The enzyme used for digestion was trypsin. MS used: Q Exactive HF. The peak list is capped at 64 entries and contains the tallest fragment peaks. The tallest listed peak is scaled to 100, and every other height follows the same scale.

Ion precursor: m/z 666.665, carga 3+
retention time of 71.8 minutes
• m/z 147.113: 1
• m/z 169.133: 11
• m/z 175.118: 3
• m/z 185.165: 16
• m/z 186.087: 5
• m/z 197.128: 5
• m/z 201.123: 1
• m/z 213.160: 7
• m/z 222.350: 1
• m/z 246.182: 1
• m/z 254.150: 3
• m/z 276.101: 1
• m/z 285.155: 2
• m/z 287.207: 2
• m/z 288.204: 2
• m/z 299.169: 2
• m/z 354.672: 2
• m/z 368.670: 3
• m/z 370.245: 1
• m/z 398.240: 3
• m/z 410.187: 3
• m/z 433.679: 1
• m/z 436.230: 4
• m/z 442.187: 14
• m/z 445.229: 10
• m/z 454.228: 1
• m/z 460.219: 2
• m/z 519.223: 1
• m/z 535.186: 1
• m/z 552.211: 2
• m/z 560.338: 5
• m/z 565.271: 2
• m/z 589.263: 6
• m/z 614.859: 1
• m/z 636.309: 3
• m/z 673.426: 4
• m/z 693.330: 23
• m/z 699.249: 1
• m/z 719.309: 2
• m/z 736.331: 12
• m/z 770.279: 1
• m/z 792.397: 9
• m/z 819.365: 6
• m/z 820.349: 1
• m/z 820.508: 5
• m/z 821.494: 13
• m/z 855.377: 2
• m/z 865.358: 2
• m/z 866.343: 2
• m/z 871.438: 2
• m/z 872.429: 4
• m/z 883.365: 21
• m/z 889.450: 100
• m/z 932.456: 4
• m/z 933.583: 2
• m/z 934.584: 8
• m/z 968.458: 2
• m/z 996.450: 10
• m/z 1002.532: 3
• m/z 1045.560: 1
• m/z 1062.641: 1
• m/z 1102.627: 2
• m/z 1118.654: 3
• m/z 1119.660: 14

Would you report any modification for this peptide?
Modified: yes (oxidation on M3 and oxidation on M7).

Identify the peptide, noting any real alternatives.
{"LAM(+15.99)QEFM(+15.99)ILPVGAENFR": "99%"}

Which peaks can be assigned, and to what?
175.118 -> y1 | 436.230 -> y3 | 565.271 -> y4 | 636.309 -> y5 | 693.330 -> y6 | 792.397 -> y7 | 889.450 -> y8 | 445.229 -> y8(2+) | 1002.532 -> y9 | 460.219 -> b4 | 589.263 -> b5 | 736.331 -> b6 | 883.365 -> b7 | 996.450 -> b8 | 871.438 -> y8-H2O | 872.429 -> y8-NH3 | 719.309 -> b6-NH3 | 819.365 -> b7-CH4SO | 865.358 -> b7-H2O | 866.343 -> b7-NH3 | 932.456 -> b8-CH4SO | 968.458 -> a8 | 169.133 -> internal-PV-CO | 197.128 -> internal-PV | 254.150 -> internal-PVG | 276.101 -> internal-M(+15.99)Q | 454.228 -> internal-PVGAE | 552.211 -> internal-M(+15.99)QEF
Further peaks fit a co-eluting peptide: LVGQIFLGGSIVK, charge 2, m/z 665.91; its peaks: 147.113 -> y1 | 213.160 -> b2 | 246.182 -> y2 | 398.240 -> b4 | 560.338 -> y6 | 673.426 -> y7 | 1118.654 -> y11